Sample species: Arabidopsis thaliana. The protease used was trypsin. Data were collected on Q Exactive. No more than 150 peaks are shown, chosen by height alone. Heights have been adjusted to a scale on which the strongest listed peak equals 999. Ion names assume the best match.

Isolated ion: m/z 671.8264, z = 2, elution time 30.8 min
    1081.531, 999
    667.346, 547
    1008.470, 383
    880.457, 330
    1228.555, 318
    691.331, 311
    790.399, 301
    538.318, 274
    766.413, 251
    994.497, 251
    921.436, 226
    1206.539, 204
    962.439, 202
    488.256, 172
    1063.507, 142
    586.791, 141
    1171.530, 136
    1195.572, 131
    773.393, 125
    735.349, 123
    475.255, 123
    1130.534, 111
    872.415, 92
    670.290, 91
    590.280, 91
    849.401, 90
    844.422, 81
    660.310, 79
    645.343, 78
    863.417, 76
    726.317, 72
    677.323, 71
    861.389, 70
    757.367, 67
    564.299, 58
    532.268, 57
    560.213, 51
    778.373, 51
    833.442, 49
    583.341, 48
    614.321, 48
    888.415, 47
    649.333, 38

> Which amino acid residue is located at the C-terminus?
The residue is arginine (R).

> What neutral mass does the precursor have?
1341.638 Da = 2 × (m/z − 1.00728).

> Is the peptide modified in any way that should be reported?
No modifications to list.

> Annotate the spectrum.
667.346 y5; 766.413 y6; 880.457 y7; 994.497 y8; 1081.531 y9; 1195.572 y10; 649.333 y5-H2O; 532.268 y9-H2O++; 560.213 b5-NH3

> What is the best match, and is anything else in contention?
FNSNNVEYSLR [firm]

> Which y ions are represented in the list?
y5, y6, y7, y8, y9 and y10.

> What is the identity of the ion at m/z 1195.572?
Ion y10 is the peak at m/z 1195.572: the last 10 residues (NSNNVEYSLR), charge 1+.

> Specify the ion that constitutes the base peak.
m/z 1081.531 corresponds to y9, i.e. the last 9 residues (SNNVEYSLR), charge 1+.